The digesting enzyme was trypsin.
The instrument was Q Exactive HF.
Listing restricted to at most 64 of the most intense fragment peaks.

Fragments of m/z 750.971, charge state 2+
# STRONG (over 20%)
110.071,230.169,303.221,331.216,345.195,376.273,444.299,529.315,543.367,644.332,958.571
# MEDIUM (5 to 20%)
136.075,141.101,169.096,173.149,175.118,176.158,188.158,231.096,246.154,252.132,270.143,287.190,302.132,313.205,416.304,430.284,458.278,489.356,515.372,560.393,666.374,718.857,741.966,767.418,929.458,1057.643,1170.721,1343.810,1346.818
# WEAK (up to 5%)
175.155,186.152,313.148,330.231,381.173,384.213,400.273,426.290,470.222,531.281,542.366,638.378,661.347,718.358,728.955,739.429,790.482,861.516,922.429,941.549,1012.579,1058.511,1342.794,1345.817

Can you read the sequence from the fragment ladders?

Since the precursor at m/z 750.971 has charge 2+, its neutral mass is 1499.927 Da.

Here is the y series, read from the C-terminus and starting from water plus a proton (19.018):
y1 376.273: +357.255 = K(+229.16)
y2 489.356: +113.083 = L/I
y3 560.393: +71.037 = A
y5 790.482: +230.089 = a gap that fits E + T, or M + V (order open)
y6 861.516: +71.034 = A
y7 958.571: +97.055 = P
y8 1057.643: +99.072 = V
y9 1170.721: +113.078 = L/I
Difference between MH+ and the last y ion: 330.21 = T with the terminal +229.16

b series read N-terminus first; origin at a proton (1.007):
b1 331.216: +330.209 = T with the terminal +229.16
b2 444.299: +113.083 = L/I
b3 543.367: +99.068 = V
b? 941.549: +398.182 = an unresolved gap
b? 1012.579: +71.030 = A
Spacing between the final b ion and MH+ minus water: 470.35 = a gap that fits K(+229.16) + L/I (order open)

Together the steps give [TMT6plex]-TLVPA(230.089 Da)ALK[TMT6plex], with each open stretch written as its mass. I and L are not distinguished.

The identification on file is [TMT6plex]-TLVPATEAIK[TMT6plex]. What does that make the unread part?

TE accounts for the 230.089 gap (calc. 230.090).
The whole peptide comes to 1499.933 Da, against 1499.927 measured.

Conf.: 0.99
Fragment assignments: 958.571 = y(7), 230.169 = intact tag, 543.367 = b(3), 331.216 = b(1), 444.299 = b(2), 376.273 = y(1), 303.221 = a(1), 416.304 = a(2), 741.966 = p-H2O++, 560.393 = y(3), 169.096 = PA internal, 141.101 = PA-CO internal, 489.356 = y(2), 515.372 = a(3), 1057.643 = y(8), 231.096 = TE internal, 1170.721 = y(9), 252.132 = PAT-H2O internal, 270.143 = PAT internal, 302.132 = ATE internal, 426.290 = b(2)-H2O, 941.549 = b(7), 1012.579 = b(8), 790.482 = y(5), 861.516 = y(6), 470.222 = PATEA internal